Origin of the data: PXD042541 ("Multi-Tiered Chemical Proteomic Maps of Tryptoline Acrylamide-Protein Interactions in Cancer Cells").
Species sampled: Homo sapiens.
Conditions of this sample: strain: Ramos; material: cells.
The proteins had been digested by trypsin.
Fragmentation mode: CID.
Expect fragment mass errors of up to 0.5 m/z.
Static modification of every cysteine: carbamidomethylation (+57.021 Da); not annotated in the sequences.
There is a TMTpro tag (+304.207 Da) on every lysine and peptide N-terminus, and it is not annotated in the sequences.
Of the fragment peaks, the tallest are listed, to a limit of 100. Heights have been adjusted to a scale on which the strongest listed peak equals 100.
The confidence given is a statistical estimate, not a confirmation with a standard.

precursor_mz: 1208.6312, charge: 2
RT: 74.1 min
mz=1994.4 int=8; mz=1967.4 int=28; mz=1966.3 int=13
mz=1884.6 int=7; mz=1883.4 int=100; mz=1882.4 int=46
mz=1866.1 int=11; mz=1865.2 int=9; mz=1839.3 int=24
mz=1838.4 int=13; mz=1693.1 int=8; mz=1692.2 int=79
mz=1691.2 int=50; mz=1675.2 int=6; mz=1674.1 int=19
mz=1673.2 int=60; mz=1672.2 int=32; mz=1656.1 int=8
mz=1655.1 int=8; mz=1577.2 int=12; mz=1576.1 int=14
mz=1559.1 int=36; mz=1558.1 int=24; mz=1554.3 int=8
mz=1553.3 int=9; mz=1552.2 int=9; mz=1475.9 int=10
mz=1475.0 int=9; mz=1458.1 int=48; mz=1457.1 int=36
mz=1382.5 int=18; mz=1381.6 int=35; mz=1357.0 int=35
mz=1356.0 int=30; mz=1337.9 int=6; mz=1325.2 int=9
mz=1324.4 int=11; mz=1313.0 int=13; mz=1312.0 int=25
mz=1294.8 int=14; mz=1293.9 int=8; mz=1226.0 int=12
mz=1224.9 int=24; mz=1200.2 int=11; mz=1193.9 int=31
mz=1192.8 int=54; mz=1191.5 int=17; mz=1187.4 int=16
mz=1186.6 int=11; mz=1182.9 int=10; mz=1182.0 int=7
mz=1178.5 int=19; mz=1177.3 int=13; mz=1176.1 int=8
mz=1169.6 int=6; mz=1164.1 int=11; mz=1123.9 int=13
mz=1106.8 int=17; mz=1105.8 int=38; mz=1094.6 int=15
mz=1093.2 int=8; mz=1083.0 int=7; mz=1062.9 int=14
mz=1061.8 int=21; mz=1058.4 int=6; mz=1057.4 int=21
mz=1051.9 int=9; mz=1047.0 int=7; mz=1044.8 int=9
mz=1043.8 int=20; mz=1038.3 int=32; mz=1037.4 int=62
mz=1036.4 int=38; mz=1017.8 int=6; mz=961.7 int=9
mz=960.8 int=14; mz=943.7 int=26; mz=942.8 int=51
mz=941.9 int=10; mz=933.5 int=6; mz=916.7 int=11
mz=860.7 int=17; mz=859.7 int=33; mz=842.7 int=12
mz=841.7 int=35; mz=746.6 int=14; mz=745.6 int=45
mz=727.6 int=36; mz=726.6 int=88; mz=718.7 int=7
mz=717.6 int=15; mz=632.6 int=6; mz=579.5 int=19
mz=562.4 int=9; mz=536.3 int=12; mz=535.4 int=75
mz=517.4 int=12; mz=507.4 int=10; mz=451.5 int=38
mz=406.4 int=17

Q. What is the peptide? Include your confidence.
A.
#1 TEPINTTYSYTDFQK, 0.99

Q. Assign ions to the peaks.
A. {"b(1)+": 406.4, "y(1)+": 451.5, "a(2)+": 507.4, "b(2)-H2O+": 517.4, "b(2)+": 535.4, "b(2)+ isotope": 536.3, "y(2)+": 579.5, "b(3)+": 632.6, "a(4)+": 717.6, "y(3)+": 726.6, "y(3)+ isotope": 727.6, "b(4)+": 745.6, "b(4)+ isotope": 746.6, "y(4)+": 841.7, "b(5)+": 859.7, "b(5)+ isotope": 860.7, "y(13)++": 941.9, "y(5)+": 942.8, "b(6)+": 960.8, "b(6)+ isotope": 961.7, "b(7)-H2O+": 1043.8, "b(7)+": 1061.8, "b(7)+ isotope": 1062.9, "y(6)+": 1105.8, "y(6)+ isotope": 1106.8, "y(7)+": 1192.8, "y(7)+ isotope": 1193.9, "b(8)+": 1224.9, "b(8)+ isotope": 1226.0, "b(9)-H2O+": 1293.9, "b(9)-NH3+": 1294.8, "b(9)+": 1312.0, "b(9)+ isotope": 1313.0, "y(8)-H2O+": 1337.9, "y(8)+": 1356.0, "y(9)+": 1457.1, "b(10)+": 1475.0, "y(10)+ or b(11)-H2O+": 1558.1, "b(11)+": 1576.1, "b(11)+ isotope": 1577.2, "y(11)-NH3+": 1655.1, "y(11)-NH3+ isotope": 1656.1, "y(11)+": 1672.2, "b(12)+": 1691.2, "y(13)-NH3+": 1865.2, "y(13)-NH3+ isotope": 1866.1, "y(13)+": 1882.4, "b(14)+": 1966.3}

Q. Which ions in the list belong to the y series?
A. y1, y2, y3, y4, y5, y6, y7, y8, y9, y11 and y13.